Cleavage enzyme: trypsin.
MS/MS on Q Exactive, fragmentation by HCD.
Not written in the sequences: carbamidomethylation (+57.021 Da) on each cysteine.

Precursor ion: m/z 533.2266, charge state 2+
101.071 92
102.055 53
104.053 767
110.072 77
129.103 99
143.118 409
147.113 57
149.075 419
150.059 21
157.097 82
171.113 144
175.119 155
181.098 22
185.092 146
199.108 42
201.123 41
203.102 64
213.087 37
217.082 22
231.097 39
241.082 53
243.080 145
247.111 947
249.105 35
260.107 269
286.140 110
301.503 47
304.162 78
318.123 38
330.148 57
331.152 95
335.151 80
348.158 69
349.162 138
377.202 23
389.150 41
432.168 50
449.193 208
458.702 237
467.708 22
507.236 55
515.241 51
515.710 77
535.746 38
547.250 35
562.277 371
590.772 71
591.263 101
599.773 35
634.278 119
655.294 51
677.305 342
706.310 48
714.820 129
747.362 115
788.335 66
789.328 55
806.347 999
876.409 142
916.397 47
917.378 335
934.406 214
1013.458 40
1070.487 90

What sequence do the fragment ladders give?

For precursor m/z 533.2266 and charge 2+: neutral mass 1064.439 Da.

Beginning at water plus a proton (19.018), read the y ions from the C-terminus:
y1 175.119: +156.101 = R
y2 335.151: +160.032 = C(+57.02)
y3 449.193: +114.042 = N
y4 562.277: +113.084 = L/I
y5 677.305: +115.028 = D
y6 806.347: +129.042 = E
y7 934.406: +128.059 = Q
From: last y ion; to: whole peptide (MH+); difference: 131.04 = M

b series, N-terminal residue first, counted from a proton (1.007):
b2 260.107: +259.100 = perhaps C(+57.02) + V, or M + Q (order unknown)
b3 389.150: +129.043 = E

The peptide that matches is MQEDLNCR, with a calculated mass of 1064.438 Da. Telling L from I takes more than these masses.

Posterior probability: 99%
Fragment annotation: 101.07 (Q immonium), 102.06 (E immonium), 104.05 (M immonium), 175.12 (y1), 243.08 (b2-NH3), 260.11 (b2), 318.12 (y2-NH3), 330.15 (y5-H2O^2), 335.15 (y2), 389.15 (b3), 432.17 (y3-NH3), 449.19 (y3), 458.70 (y7-H2O^2), 467.71 (y7^2), 562.28 (y4), 677.31 (y5), 788.34 (y6-H2O), 789.33 (y6-NH3), 806.35 (y6), 916.40 (y7-H2O), 917.38 (y7-NH3), 934.41 (y7)
Apparently also in the isolation window: AVTEQGHELSNEER/3 at m/z 533.59, with 171.11 (b2), 304.16 (y2), 547.25 (y4), 634.28 (y5), 747.36 (y6), 876.41 (y7), 1070.49 (y9)